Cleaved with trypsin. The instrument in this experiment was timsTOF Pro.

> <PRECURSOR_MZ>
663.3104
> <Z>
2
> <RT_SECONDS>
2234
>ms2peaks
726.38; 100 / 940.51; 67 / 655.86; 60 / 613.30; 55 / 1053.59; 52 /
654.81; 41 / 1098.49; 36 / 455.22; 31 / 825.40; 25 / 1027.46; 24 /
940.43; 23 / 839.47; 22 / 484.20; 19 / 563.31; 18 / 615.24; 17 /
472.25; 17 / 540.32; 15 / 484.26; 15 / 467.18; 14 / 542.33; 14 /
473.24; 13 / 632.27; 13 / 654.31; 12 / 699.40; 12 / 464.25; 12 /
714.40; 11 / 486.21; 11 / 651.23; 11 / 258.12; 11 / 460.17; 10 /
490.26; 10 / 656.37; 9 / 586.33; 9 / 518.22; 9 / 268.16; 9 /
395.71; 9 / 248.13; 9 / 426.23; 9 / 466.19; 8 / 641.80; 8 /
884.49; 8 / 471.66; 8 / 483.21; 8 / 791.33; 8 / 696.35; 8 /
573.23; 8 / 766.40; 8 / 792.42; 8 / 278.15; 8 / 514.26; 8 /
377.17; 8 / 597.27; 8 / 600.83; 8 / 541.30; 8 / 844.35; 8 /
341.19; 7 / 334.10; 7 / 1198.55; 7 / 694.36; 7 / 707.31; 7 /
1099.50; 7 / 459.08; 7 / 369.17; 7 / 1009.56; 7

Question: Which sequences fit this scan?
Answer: QVASDMMVSVMK, probability 0.99

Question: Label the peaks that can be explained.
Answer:
654.81	parent-NH3 2+
1098.49	y10
825.40	y7
1027.46	y9
940.43	y8
484.20	b5-NH3
563.31	y5
615.24	b6-NH3
632.27	b6
654.31	parent-H2O 2+
464.25	y4
483.21	b5-H2O
278.15	y2
844.35	b8-H2O
334.10	int(SDM)
694.36	y6
369.17	b4-NH3

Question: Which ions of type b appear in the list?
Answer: b6.

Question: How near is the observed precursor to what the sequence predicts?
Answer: The theoretical m/z is 663.3167, which gives an error of -9.5 ppm.

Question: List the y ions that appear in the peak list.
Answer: y2, y4, y5, y6, y7, y8, y9 and y10.

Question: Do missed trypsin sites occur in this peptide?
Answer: Count: 0.